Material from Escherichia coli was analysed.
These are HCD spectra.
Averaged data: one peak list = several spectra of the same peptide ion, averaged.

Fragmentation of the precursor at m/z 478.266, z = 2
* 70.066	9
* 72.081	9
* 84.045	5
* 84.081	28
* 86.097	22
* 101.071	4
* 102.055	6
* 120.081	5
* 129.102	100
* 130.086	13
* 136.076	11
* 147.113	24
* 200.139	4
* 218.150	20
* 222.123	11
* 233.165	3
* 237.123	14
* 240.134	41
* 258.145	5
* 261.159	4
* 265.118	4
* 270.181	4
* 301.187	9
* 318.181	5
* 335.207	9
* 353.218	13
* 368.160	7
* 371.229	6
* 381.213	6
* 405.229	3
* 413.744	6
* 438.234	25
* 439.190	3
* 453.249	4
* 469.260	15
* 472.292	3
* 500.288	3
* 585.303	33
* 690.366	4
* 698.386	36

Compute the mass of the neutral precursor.
From (m/z − 1.00728) × 2 we get 954.517 Da.

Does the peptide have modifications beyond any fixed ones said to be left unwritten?
Nope.

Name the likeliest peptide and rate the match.
1. EKLFGYAK: almost certain, 99%

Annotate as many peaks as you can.
129.102: y1-H2O+
240.134: b2-H2O+
698.386: y6+
585.303: y5+
84.081: K-NH3 immonium
438.234: y4+
147.113: y1+
86.097: L/I immonium
218.150: y2+
469.260: prec-H2O++
353.218: b3-H2O+
130.086: y1-NH3+
136.076: Y immonium
368.160: int(FGY)
371.229: b3+
413.744: y7++
102.055: a1+
381.213: y3+
318.181: int(LFG)
120.081: F immonium
84.045: E-H2O immonium
258.145: b2+
200.139: y2-H2O+
261.159: int(LF)
439.190: int(FGYA)
500.288: b4-H2O+
233.165: int(LF-CO)

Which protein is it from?
Argininosuccinate synthase (argG, P0A6E4), residues 417 to 424.

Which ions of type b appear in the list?
b2 and b3.

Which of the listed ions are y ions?
y1, y2, y3, y4, y5, y6 and y7.